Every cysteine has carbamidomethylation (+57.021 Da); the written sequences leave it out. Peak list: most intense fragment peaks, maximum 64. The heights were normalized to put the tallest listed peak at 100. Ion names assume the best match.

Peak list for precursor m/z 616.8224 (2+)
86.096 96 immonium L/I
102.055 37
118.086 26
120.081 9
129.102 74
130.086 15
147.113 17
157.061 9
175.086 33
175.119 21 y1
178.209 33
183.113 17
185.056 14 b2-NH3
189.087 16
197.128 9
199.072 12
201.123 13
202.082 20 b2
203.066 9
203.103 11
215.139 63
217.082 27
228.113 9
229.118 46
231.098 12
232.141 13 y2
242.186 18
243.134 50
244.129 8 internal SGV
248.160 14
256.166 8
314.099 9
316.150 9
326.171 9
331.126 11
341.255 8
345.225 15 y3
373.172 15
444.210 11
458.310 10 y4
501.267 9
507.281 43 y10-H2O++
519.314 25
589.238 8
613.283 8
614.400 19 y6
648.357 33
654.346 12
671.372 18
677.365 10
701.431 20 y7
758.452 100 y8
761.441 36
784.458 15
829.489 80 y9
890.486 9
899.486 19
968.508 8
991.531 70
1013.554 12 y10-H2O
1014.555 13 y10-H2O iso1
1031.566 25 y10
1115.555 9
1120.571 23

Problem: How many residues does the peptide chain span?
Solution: It has 12 residues.

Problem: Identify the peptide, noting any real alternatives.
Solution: SNW(ox)AGSGVIIGR 0.99